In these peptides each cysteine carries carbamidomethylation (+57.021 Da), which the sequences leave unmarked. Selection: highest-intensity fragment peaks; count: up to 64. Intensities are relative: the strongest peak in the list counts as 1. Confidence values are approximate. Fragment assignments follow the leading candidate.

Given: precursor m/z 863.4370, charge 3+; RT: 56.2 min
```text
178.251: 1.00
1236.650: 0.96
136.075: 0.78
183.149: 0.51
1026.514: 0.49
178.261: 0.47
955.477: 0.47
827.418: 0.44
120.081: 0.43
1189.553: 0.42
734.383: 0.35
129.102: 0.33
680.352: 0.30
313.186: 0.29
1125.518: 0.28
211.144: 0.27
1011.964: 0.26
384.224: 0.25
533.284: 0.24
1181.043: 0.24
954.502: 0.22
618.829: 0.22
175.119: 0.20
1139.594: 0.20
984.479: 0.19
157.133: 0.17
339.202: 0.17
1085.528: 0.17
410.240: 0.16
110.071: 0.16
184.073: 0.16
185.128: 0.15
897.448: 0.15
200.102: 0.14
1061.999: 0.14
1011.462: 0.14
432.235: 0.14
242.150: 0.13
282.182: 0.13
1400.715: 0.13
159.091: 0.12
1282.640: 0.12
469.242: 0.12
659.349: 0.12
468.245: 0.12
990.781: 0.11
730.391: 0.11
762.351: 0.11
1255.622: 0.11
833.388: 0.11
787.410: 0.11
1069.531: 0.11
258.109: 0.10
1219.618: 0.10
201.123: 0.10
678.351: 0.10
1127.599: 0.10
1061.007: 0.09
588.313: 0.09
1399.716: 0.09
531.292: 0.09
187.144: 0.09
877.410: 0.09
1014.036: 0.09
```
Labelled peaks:
y1 +R 175.119
y3 +WA 432.235
y4 +T 533.284
y5 +F 680.352
y6 +F 827.418
y7 +Q 955.477
y8 +A 1026.514
y9 +L 1139.594
y10 +P 1236.650
y10^2 618.829
y11 +Y 1399.716
b2 +AI 185.128
b3 +Q 313.186
b4 +A 384.224
b5 +F 531.292
b6 +G 588.313
b7 +A 659.349
b8 +A 730.391
b9 +G 787.410
y7-H2O^2 469.242
y10-NH3 1219.618
a2 157.133
PL-CO internal 183.149
QA internal 200.102
LS internal 201.123
PL internal 211.144
IQ internal 242.150
PLA internal 282.182
PLAQ internal 410.240
Imm-F 120.081
Imm-Y 136.075
Imm-W 159.091
y11 13C 1400.715
First choice: AIQAFGAAGLSSDYPLAQFFTWAR, almost certain
Mods: none
Molecular formula: C122H174N30O33
Explained intensity: 57%
Backbone bonds with an ion: 18 of 23
Measured neutral mass: 2587.289 Da

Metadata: Material from Homo sapiens was analysed. Conditions of this sample: material: cell lysate affinity pull-down; extract: anti-HA pull-down. Cleaved with trypsin. Run on Orbitrap Fusion Lumos, fragmented with HCD.